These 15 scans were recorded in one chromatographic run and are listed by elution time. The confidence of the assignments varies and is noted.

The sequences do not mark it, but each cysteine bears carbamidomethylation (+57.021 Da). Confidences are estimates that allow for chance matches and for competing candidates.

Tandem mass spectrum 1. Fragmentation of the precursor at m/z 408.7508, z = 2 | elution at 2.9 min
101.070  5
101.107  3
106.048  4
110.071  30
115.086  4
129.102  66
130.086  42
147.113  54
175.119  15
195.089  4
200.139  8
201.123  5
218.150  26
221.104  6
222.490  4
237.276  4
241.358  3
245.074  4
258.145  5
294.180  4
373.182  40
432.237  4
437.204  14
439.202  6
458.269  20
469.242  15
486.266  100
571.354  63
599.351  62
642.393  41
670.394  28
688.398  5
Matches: none found

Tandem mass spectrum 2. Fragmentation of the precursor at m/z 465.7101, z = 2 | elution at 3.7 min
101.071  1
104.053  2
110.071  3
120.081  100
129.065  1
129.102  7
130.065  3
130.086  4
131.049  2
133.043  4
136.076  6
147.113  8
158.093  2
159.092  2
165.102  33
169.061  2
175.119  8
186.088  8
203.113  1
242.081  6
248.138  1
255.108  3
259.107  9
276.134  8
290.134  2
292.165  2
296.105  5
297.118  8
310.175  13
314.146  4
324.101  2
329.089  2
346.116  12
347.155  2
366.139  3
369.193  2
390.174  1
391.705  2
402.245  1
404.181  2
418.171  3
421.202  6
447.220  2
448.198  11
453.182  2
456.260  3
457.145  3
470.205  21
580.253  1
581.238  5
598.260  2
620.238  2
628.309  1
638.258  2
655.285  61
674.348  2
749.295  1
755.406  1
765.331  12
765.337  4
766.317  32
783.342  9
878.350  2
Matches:
#1 FQGQCYK - high, 99%
Modified residues: only the fixed ones | Molecular formula: C41H59N11O12S | Calculated monoisotopic mass: 929.4065 Da | Intensity explained: 70% | Backbone bonds with an ion: 6 of 6 | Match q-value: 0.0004 | Order not fixed by the main ion series: none
Peak labels:
101.071 → immonium Q
120.081 → immonium F
129.102 → y(1)-H2O+
130.086 → y(1)-NH3+
133.043 → immonium C(cam)
136.076 → immonium Y
147.113 → y(1)+
158.093 → int(QG-CO)
186.088 → int(QG)
248.138 → a(2)+
259.107 → b(2)-NH3+
276.134 → b(2)+
292.165 → y(2)-H2O+
296.105 → int(CY-CO)
310.175 → y(2)+
314.146 → int(QGQ)
324.101 → int(CY)
346.116 → int(GQC)
453.182 → y(3)-NH3+
470.205 → y(3)+
580.253 → y(4)-H2O+
581.238 → y(4)-NH3+
598.260 → y(4)+
638.258 → y(5)-NH3+
655.285 → y(5)+
766.317 → y(6)-NH3+
783.342 → y(6)+

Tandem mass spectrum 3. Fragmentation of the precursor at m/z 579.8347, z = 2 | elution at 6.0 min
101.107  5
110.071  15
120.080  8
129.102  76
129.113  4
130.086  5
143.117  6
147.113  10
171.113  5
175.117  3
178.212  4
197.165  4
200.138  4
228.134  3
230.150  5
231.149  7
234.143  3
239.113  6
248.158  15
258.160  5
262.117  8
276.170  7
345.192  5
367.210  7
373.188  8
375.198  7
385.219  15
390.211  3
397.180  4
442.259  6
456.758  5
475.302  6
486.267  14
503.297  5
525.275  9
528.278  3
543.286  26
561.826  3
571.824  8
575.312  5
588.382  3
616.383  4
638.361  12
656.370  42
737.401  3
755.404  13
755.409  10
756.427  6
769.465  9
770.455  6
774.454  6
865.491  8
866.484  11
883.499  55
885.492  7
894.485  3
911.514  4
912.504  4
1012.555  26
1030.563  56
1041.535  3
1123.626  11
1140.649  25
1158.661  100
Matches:
#1 KFNILGTHTK - high, 99%
Modified residues: none | Molecular formula: C53H87N15O14 | Calculated monoisotopic mass: 1157.6557 Da | Intensity explained: 82% | Backbone bonds with an ion: 9 of 9 | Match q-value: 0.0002 | Order not fixed by the main ion series: none
Peak labels:
101.107 → a(1)+
110.071 → immonium H
120.080 → immonium F
129.102 → y(1)-H2O+
130.086 → y(1)-NH3+
143.117 → int(LG-CO)
147.113 → y(1)+
171.113 → int(LG)
200.138 → int(NI-CO)
228.134 → int(NI)
230.150 → y(2)-H2O+
239.113 → int(TH)
248.158 → y(2)+
258.160 → b(2)-H2O+
262.117 → int(FN)
276.170 → b(2)+
367.210 → y(3)-H2O+
373.188 → b(3)-NH3+
385.219 → y(3)+
390.211 → b(3)+
397.180 → int(GTHT)
442.259 → y(8)++
475.302 → a(4)+
486.267 → y(4)+
503.297 → b(4)+
525.275 → y(5)-H2O+
543.286 → y(5)+
588.382 → a(5)+
616.383 → b(5)+
638.361 → y(6)-H2O+
656.370 → y(6)+
756.427 → b(7)-H2O+
769.465 → y(7)+
774.454 → b(7)+
865.491 → y(8)-H2O+
866.484 → y(8)-NH3+
883.499 → y(8)+
894.485 → b(8)-NH3+
911.514 → b(8)+
1012.555 → b(9)+
1030.563 → y(9)+
1158.661 → prec+

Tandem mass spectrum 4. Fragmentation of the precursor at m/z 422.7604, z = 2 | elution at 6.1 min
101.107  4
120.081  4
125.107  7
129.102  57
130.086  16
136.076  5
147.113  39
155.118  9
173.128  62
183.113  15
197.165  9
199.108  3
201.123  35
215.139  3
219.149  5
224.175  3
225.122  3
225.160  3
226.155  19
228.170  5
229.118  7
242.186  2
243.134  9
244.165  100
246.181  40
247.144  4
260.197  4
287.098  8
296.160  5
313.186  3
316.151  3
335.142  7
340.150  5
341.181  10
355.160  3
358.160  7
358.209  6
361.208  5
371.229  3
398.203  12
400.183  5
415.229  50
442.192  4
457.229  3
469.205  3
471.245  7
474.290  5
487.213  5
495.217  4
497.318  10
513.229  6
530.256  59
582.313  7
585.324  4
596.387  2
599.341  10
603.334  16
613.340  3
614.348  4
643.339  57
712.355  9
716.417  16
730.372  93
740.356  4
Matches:
#1 KIELDVK - high, 99%
Modified residues: none | Molecular formula: C38H69N9O12 | Calculated monoisotopic mass: 843.5066 Da | Intensity explained: 25% | Backbone bonds with an ion: 6 of 6 | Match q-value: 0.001 | Order not fixed by the main ion series: none
Peak labels:
101.107 → a(1)+
129.102 → y(1)-H2O+
130.086 → y(1)-NH3+
147.113 → y(1)+
224.175 → b(2)-H2O+
225.160 → b(2)-NH3+
228.170 → y(2)-H2O+
242.186 → b(2)+
246.181 → y(2)+
361.208 → y(3)+
371.229 → b(3)+
474.290 → y(4)+
582.313 → b(5)-NH3+
585.324 → y(5)-H2O+
599.341 → b(5)+
603.334 → y(5)+
716.417 → y(6)+

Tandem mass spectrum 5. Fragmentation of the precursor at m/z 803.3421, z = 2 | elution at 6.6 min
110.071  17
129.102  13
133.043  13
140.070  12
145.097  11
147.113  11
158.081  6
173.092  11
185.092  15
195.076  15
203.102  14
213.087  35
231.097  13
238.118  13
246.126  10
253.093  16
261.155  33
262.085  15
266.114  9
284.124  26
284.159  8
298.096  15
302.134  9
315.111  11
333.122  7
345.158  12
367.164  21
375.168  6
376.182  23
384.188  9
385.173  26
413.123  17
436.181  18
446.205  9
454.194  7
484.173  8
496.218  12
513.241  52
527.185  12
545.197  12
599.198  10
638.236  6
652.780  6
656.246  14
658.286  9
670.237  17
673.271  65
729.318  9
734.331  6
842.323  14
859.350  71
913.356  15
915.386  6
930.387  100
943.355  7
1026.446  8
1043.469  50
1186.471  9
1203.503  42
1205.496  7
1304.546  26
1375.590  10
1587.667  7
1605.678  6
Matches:
#1 ETATCLAWCHDNK - high, 99%
Modified residues: only the fixed ones | Molecular formula: C66H100N20O23S2 | Calculated monoisotopic mass: 1604.6712 Da | Intensity explained: 81% | Backbone bonds with an ion: 11 of 12 | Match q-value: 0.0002 | Order not fixed by the main ion series: E1-T2
Peak labels:
110.071 → immonium H
129.102 → y(1)-H2O+
133.043 → immonium C(cam)
145.097 → int(TA-CO)
147.113 → y(1)+
173.092 → int(TA)
203.102 → a(2)+
213.087 → b(2)-H2O+
231.097 → b(2)+
253.093 → int(HD)
261.155 → y(2)+
262.085 → int(TC)
284.124 → b(3)-H2O+
298.096 → int(CH)
302.134 → b(3)+
315.111 → int(ATC-H2O)
333.122 → int(ATC)
345.158 → int(CLA)
375.168 → int(TCL)
376.182 → y(3)+
385.173 → b(4)-H2O+
413.123 → int(CHD)
446.205 → int(ATCL)
484.173 → int(WCH)
496.218 → y(4)-NH3+
513.241 → y(4)+
545.197 → b(5)-H2O+
599.198 → int(WCHD)
652.780 → y(10)++
656.246 → y(5)-NH3+
658.286 → b(6)-H2O+
673.271 → y(5)+
729.318 → b(7)-H2O+
842.323 → y(6)-NH3+
859.350 → y(6)+
913.356 → y(7)-NH3+
930.387 → y(7)+
1026.446 → y(8)-NH3+
1043.469 → y(8)+
1186.471 → y(9)-NH3+
1203.503 → y(9)+
1304.546 → y(10)+
1375.590 → y(11)+
1605.678 → prec+

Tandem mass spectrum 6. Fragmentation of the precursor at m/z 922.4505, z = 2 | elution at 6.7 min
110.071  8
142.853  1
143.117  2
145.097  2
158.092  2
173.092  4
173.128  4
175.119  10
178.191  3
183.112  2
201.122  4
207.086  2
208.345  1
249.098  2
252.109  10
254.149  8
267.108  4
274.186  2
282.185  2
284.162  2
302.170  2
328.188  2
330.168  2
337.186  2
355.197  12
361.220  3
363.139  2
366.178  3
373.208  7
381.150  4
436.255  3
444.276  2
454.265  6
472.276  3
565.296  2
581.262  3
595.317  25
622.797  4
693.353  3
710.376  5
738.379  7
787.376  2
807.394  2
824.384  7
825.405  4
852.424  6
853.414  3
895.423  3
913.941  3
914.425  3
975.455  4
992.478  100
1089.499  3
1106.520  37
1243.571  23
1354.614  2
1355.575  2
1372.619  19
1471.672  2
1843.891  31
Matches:
#1 ATVTVEHNPAGGDYASVR - high, 99%
Modified residues: none | Molecular formula: C78H122N24O28 | Calculated monoisotopic mass: 1842.8860 Da | Intensity explained: 89% | Backbone bonds with an ion: 12 of 17 | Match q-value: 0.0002 | Order not fixed by the main ion series: A1-T2, V3-T4, G11-D13, Y14-A15
Peak labels:
110.071 → immonium H
145.097 → a(2)+
158.092 → y(1)-NH3+
173.092 → b(2)+
173.128 → int(TV-CO)
175.119 → y(1)+
183.112 → int(TV-H2O)
201.122 → int(TV)
249.098 → int(EH-H2O)
252.109 → int(HN)
254.149 → b(3)-H2O+
267.108 → int(EH)
274.186 → y(2)+
284.162 → int(TVT-H2O)
302.170 → int(TVT)
330.168 → int(TVE)
355.197 → b(4)-H2O+
361.220 → y(3)+
363.139 → int(EHN-H2O)
366.178 → int(VEH)
373.208 → b(4)+
381.150 → int(EHN)
454.265 → b(5)-H2O+
472.276 → b(5)+
595.317 → y(5)+
710.376 → a(7)+
738.379 → b(7)+
824.384 → y(8)+
852.424 → b(8)+
895.423 → y(9)+
913.941 → prec-NH3++
975.455 → y(10)-NH3+
992.478 → y(10)+
1089.499 → y(11)-NH3+
1106.520 → y(11)+
1243.571 → y(12)+
1354.614 → y(13)-H2O+
1372.619 → y(13)+
1471.672 → y(14)+
1843.891 → prec+

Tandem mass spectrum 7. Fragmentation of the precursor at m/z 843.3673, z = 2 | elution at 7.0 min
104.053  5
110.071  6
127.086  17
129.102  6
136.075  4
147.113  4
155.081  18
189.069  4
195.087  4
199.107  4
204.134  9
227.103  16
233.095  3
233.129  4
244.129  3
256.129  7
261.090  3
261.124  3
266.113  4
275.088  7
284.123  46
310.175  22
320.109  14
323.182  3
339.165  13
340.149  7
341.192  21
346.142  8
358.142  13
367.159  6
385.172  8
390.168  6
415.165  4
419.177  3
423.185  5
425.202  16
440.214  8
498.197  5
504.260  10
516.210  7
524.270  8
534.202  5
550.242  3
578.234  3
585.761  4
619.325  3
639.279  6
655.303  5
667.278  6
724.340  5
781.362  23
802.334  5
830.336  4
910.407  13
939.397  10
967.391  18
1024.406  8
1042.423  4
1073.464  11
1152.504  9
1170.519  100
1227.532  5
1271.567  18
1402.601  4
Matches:
#1 GPEMTPYEGGYYHGK - high, 99%
Modified residues: none | Molecular formula: C76H104N18O24S | Calculated monoisotopic mass: 1684.7192 Da | Intensity explained: 66% | Backbone bonds with an ion: 12 of 14 | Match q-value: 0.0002 | Order not fixed by the main ion series: G1-P2, G10-Y11
Peak labels:
104.053 → immonium M
110.071 → immonium H
127.086 → a(2)+
129.102 → y(1)-H2O+
136.075 → immonium Y
147.113 → y(1)+
155.081 → b(2)+
195.087 → int(HG)
199.107 → int(TP)
204.134 → y(2)+
227.103 → int(PE)
233.095 → int(MT)
233.129 → int(PY-CO)
256.129 → a(3)+
261.090 → int(EM)
261.124 → int(PY)
266.113 → b(3)-H2O+
284.123 → b(3)+
323.182 → y(3)-H2O+
341.192 → y(3)+
358.142 → int(PEM)
390.168 → int(PYE)
415.165 → b(4)+
498.197 → b(5)-H2O+
504.260 → y(4)+
516.210 → b(5)+
585.761 → y(10)++
724.340 → y(6)+
781.362 → y(7)+
910.407 → y(8)+
1073.464 → y(9)+
1152.504 → y(10)-H2O+
1170.519 → y(10)+
1271.567 → y(11)+
1402.601 → y(12)+

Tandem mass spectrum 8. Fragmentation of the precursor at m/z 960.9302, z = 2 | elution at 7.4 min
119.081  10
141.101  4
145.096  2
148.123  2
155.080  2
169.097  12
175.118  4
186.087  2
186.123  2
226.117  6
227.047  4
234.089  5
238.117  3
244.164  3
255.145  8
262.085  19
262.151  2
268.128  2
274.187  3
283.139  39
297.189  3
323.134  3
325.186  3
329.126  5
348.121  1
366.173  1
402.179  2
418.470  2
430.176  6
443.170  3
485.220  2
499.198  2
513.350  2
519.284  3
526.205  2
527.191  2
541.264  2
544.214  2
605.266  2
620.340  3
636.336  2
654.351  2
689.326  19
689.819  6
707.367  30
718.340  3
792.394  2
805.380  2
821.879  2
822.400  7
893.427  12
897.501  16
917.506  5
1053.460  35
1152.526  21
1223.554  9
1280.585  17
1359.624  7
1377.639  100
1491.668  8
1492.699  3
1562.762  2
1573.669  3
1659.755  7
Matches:
#1 TCPANPGAVCADSTSGLSR - high, 99%
Modified residues: only the fixed ones | Molecular formula: C75H125N25O30S2 | Calculated monoisotopic mass: 1919.8466 Da | Intensity explained: 80% | Backbone bonds with an ion: 14 of 18 | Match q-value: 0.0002 | Order not fixed by the main ion series: T1-C2, P3-A4, S15-L17
Peak labels:
141.101 → int(PA-CO)
155.080 → int(PG)
169.097 → int(PA)
175.118 → y(1)+
186.087 → int(AN)
226.117 → int(PGA)
234.089 → a(2)+
262.085 → b(2)+
262.151 → y(2)+
283.139 → int(PAN)
325.186 → int(PGAV)
329.126 → int(CPA)
402.179 → a(4)+
430.176 → b(4)+
443.170 → int(CPAN)
485.220 → int(PGAVC)
519.284 → y(5)+
526.205 → b(5)-H2O+
527.191 → b(5)-NH3+
544.214 → b(5)+
620.340 → y(6)+
689.326 → y(14)++
707.367 → y(7)+
805.380 → y(8)-NH3+
821.879 → y(17)-NH3++
822.400 → y(8)+
893.427 → y(9)+
1053.460 → y(10)+
1152.526 → y(11)+
1223.554 → y(12)+
1280.585 → y(13)+
1359.624 → y(14)-H2O+
1377.639 → y(14)+
1491.668 → y(15)+
1659.755 → y(17)+

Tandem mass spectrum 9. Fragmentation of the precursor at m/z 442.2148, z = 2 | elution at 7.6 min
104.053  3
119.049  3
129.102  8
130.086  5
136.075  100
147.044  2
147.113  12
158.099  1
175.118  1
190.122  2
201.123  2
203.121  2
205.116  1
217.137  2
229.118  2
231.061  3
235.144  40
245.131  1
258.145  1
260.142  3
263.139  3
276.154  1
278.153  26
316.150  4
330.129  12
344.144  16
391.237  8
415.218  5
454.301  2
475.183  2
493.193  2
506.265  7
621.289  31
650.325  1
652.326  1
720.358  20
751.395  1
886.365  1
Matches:
#1 YVDDIMK - high, 99%
Modified residues: none | Molecular formula: C39H62N8O13S | Calculated monoisotopic mass: 882.4157 Da | Intensity explained: 90% | Backbone bonds with an ion: 6 of 6 | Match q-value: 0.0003 | Order not fixed by the main ion series: none
Peak labels:
104.053 → immonium M
129.102 → y(1)-H2O+
130.086 → y(1)-NH3+
136.075 → immonium Y
147.113 → y(1)+
201.123 → int(DI-CO)
229.118 → int(DI)
231.061 → int(DD)
235.144 → a(2)+
245.131 → b(2)-H2O+
260.142 → y(2)-H2O+
263.139 → b(2)+
278.153 → y(2)+
330.129 → int(VDD)
344.144 → int(DDI)
391.237 → y(3)+
475.183 → b(4)-H2O+
493.193 → b(4)+
506.265 → y(4)+
621.289 → y(5)+
720.358 → y(6)+

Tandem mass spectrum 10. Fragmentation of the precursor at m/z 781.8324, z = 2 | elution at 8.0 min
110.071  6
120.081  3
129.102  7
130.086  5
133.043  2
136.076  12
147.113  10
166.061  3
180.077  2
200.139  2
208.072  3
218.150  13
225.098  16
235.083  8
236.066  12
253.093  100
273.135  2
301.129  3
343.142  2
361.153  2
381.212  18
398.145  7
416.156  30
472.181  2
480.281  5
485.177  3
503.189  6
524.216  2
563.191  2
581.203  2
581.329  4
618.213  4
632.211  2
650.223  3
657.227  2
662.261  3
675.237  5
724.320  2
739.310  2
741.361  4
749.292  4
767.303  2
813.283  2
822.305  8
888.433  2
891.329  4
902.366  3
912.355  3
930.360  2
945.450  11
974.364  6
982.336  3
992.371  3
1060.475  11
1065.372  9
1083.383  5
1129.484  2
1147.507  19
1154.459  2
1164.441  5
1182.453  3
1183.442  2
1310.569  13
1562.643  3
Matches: no reliable match

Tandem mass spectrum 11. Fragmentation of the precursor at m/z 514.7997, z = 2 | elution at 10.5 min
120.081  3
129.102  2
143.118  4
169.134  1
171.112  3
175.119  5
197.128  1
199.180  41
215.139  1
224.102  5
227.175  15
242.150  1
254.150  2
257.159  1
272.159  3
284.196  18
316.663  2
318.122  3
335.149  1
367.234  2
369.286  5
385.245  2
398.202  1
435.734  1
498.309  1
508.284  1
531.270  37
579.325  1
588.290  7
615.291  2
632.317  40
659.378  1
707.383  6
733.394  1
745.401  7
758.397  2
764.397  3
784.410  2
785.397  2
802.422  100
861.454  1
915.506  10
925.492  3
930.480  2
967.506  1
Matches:
#1 LLGITPVCR - high, 99%
Modified residues: only the fixed ones | Molecular formula: C45H81N13O12S | Calculated monoisotopic mass: 1027.5848 Da | Intensity explained: 85% | Backbone bonds with an ion: 7 of 8 | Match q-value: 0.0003 | Order not fixed by the main ion series: P6-V7
Peak labels:
143.118 → int(LG-CO)
169.134 → int(PV-CO)
171.112 → int(LG)
175.119 → y(1)+
197.128 → int(PV)
199.180 → a(2)+
215.139 → int(IT)
227.175 → b(2)+
254.150 → int(GIT-H2O)
272.159 → int(GIT)
284.196 → b(3)+
316.663 → y(5)++
318.122 → y(2)-NH3+
335.149 → y(2)+
385.245 → int(LGIT)
531.270 → y(4)+
615.291 → y(5)-NH3+
632.317 → y(5)+
745.401 → y(6)+
784.410 → y(7)-H2O+
785.397 → y(7)-NH3+
802.422 → y(7)+
915.506 → y(8)+

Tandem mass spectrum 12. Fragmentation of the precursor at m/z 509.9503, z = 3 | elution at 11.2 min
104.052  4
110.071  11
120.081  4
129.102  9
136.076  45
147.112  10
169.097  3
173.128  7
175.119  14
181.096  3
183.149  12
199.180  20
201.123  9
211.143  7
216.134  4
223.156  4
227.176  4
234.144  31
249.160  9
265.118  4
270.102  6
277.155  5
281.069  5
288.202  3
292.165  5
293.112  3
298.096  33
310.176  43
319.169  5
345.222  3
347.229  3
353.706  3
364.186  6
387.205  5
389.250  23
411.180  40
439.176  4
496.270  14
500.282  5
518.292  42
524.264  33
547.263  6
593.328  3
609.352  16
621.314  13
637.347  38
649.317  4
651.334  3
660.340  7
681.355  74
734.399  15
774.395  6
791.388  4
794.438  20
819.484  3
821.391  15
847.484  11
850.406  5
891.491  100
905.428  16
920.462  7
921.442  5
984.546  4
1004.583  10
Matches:
#1 LICHIPLYETLR - high, 99%
Modified residues: only the fixed ones | Molecular formula: C70H114N18O18S | Calculated monoisotopic mass: 1526.8279 Da | Intensity explained: 75% | Backbone bonds with an ion: 10 of 11 | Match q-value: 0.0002 | Order not fixed by the main ion series: none
Peak labels:
110.071 → immonium H
136.076 → immonium Y
175.119 → y(1)+
183.149 → int(IP-CO)
199.180 → a(2)+
211.143 → int(IP)
227.176 → b(2)+
249.160 → int(LY-CO)
265.118 → int(YE-CO)
270.102 → int(CH-CO)
277.155 → int(LY)
288.202 → y(2)+
293.112 → int(YE)
298.096 → int(CH)
310.176 → b(5)-H2O++
387.205 → b(3)+
389.250 → y(3)+
411.180 → int(ICH)
496.270 → a(4)+
500.282 → y(4)-H2O+
518.292 → y(4)+
524.264 → b(4)+
609.352 → a(5)+
637.347 → b(5)+
651.334 → y(10)++
681.355 → y(5)+
734.399 → b(6)+
794.438 → y(6)+
819.484 → a(7)+
847.484 → b(7)+
891.491 → y(7)+
1004.583 → y(8)+

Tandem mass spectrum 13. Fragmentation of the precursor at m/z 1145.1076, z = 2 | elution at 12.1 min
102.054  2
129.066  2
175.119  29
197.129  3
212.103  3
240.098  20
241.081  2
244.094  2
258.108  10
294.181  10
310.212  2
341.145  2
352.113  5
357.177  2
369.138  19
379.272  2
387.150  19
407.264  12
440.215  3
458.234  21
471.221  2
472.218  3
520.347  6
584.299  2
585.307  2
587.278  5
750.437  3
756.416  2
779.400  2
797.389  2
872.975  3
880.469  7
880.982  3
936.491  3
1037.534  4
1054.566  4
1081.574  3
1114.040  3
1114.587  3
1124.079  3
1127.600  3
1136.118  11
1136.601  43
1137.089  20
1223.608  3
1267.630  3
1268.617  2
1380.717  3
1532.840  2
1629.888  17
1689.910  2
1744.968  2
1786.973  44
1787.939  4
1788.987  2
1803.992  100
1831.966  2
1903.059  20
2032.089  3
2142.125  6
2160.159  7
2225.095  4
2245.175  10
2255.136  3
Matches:
#1 EQEVPPVIITETPLREPADR - fairly high, 90%
Modified residues: none | Molecular formula: C100H165N27O34 | Calculated monoisotopic mass: 2288.2012 Da | Intensity explained: 72% | Backbone bonds with an ion: 8 of 19 | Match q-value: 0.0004 | Order not fixed by the main ion series: P5-E11, T12-R15, P17-D19
Peak labels:
102.054 → a(1)+
175.119 → y(1)+
197.129 → int(VP)
240.098 → b(2)-H2O+
241.081 → b(2)-NH3+
258.108 → b(2)+
294.181 → int(VPP)
310.212 → int(PVI)
357.177 → int(QEV)
369.138 → b(3)-H2O+
387.150 → b(3)+
407.264 → int(PPVI)
458.234 → y(4)+
520.347 → int(PPVII)
587.278 → y(5)+
936.491 → y(8)-NH3+
1037.534 → y(9)-NH3+
1054.566 → y(9)+
1136.601 → prec-NH3++
1267.630 → y(11)-NH3+
1380.717 → y(12)-NH3+
1689.910 → y(15)-NH3+
1786.973 → y(16)-NH3+
1803.992 → y(16)+
1831.966 → b(16)+
1903.059 → y(17)+
2032.089 → y(18)+
2160.159 → y(19)+

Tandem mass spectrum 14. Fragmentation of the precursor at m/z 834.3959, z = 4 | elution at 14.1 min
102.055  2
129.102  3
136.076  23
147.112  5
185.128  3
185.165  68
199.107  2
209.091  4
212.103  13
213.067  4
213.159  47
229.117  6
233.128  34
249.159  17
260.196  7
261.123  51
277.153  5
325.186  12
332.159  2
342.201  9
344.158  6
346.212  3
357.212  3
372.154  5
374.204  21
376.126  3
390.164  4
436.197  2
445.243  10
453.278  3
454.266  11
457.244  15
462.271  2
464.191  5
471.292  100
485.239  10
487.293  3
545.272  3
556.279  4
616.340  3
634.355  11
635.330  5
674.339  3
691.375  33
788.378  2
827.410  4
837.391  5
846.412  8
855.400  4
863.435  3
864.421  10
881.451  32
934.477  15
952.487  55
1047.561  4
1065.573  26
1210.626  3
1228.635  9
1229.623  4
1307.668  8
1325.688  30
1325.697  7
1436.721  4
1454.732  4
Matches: no peptide assigned

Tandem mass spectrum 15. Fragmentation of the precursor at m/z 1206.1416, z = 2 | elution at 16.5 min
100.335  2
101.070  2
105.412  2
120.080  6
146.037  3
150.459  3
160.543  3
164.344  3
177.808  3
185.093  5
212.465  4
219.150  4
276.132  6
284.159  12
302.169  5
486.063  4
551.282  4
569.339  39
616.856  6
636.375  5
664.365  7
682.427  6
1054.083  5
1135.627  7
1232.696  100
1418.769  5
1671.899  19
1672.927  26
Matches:
#1 TTVFQYPVGWPPVQELPPSLR - fairly high, 90%
Modified residues: none | Molecular formula: C115H171N27O30 | Calculated monoisotopic mass: 2410.2685 Da | Intensity explained: 78% | Backbone bonds with an ion: 7 of 20 | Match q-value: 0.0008 | Order not fixed by the main ion series: T1-V3, F4-Y6, P7-G9, P12-E15, P17-R21
Peak labels:
101.070 → immonium Q
120.080 → immonium F
185.093 → b(2)-H2O+
276.132 → int(FQ)
284.159 → b(3)-H2O+
302.169 → b(3)+
551.282 → int(PPVQE)
569.339 → y(5)+
616.856 → y(11)++
664.365 → int(PPVQEL)
682.427 → y(6)+
1135.627 → y(10)+
1232.696 → y(11)+
1418.769 → y(12)+
1671.899 → y(15)+

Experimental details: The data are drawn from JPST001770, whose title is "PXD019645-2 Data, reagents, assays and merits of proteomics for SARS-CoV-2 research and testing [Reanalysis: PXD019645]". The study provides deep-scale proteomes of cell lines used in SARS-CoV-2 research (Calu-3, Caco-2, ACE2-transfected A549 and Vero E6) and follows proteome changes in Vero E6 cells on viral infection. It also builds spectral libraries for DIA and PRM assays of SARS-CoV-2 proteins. Cleaved with trypsin. The instrument used was Orbitrap Fusion Lumos.